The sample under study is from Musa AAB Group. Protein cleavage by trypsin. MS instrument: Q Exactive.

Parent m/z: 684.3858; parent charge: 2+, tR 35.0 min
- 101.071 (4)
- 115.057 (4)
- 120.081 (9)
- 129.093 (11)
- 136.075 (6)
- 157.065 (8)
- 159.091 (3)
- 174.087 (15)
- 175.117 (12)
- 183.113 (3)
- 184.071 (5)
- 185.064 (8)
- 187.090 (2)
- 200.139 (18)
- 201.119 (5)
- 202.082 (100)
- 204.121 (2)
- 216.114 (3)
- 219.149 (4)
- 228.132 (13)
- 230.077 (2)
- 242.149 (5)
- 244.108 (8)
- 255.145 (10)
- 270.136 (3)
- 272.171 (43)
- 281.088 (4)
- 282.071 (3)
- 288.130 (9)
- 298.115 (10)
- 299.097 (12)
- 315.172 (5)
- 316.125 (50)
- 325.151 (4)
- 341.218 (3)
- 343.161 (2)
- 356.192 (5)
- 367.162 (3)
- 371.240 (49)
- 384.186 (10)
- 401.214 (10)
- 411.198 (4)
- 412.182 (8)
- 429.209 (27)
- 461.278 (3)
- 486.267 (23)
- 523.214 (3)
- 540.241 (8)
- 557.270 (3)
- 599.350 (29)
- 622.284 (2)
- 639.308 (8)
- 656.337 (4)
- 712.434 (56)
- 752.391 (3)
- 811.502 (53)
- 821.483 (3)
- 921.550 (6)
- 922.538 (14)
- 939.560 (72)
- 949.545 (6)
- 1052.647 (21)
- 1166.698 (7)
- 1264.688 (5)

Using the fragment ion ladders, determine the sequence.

A neutral mass of 1366.757 Da follows from the precursor at m/z 684.3858 with charge 2+.

Series: y; read from: C-terminus; start: water plus a proton (19.018):
y1 175.117: +156.099 = R
y2 272.171: +97.054 = P
y3 371.240: +99.069 = V
y4 486.267: +115.027 = D
y5 599.350: +113.083 = L/I
y6 712.434: +113.084 = L/I
y7 811.502: +99.068 = V
y8 939.560: +128.058 = Q
y9 1052.647: +113.087 = L/I
y10 1166.698: +114.051 = N
Gap between the last y ion and the whole peptide (MH+): 201.07 = perhaps N + S (order unknown)

b series | from N-terminus | start H+ (1.007):
b2 202.082: +201.075 = perhaps N + S (order unknown)
b3 316.125: +114.043 = N
b4 429.209: +113.084 = L/I
b5 557.270: +128.061 = Q
b6 656.337: +99.067 = V

Sequence with mass gaps: [201.075 Da]NLQVLLDVPR. L is written for L/I.

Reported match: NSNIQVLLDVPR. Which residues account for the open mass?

Gap 201.075 -> NS (201.075)
Calculated mass 1366.757 Da; observed 1366.757 Da.

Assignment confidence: very strong, 99%
Explained peaks: y1 = 175.12 | y2 = 272.17 | y3 = 371.24 | y4 = 486.27 | y5 = 599.35 | y6 = 712.43 | y7 = 811.50 | y8 = 939.56 | y9 = 1052.65 | y10 = 1166.70 | b2 = 202.08 | b3 = 316.13 | b4 = 429.21 | b5 = 557.27 | b6 = 656.34 | y2-NH3 = 255.15 | y8-H2O = 921.55 | y8-NH3 = 922.54 | y8-H2O²⁺ = 461.28 | b2-H2O = 184.07 | b3-H2O = 298.12 | b3-NH3 = 299.10 | b4-H2O = 411.20 | b4-NH3 = 412.18 | b5-NH3 = 540.24 | b6-NH3 = 639.31 | b7-NH3 = 752.39 | a2 = 174.09 | a3 = 288.13 | a4 = 401.21 | internal NI-CO = 200.14 | internal NI = 228.13 | internal IQ = 242.15 | internal IQV = 341.22 | internal NIQ = 356.19 | imm. Q = 101.07